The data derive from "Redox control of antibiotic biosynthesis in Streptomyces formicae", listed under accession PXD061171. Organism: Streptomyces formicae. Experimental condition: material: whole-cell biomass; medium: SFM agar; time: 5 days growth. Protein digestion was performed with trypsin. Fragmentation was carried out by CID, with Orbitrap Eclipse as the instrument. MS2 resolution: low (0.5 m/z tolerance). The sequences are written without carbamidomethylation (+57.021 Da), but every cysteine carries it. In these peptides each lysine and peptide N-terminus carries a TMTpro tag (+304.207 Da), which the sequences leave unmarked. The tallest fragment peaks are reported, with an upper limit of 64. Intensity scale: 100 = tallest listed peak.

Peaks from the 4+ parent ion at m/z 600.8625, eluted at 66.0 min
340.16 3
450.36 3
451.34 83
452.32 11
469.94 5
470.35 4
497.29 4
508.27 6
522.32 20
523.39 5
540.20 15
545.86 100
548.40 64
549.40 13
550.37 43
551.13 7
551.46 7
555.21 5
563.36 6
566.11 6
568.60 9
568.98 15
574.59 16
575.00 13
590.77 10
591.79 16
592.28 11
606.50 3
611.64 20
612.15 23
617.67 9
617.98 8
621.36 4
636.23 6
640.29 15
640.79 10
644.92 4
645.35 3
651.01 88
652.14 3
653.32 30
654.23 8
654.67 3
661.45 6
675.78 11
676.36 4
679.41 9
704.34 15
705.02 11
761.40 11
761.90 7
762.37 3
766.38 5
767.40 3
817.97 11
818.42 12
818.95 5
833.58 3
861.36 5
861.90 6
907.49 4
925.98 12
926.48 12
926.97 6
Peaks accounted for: {"y1": 451.34, "y2": 550.37, "b8^2": 704.34, "b10^2": 818.42, "b12^2": 925.98, "y1+i": 452.32, "b9^2": 761.40, "y3": 679.41, "y3-18": 661.45, "y4": 766.38, "b2-17": 833.58, "y4+i": 767.40}
ID: KLASENGVNLSEVK (firm, 99%)
Mods: only the fixed ones | Calculated mass: 2399.4206 Da | Explained intensity: 24% | From protein: Dihydrolipoamide acetyltransferase component of pyruvate dehydrogenase complex (KY5_2166, A0A291Q6W9) | Location: 293-306 | Observed mass: 2399.421 Da | Order not fixed by the main ion series: K1-V8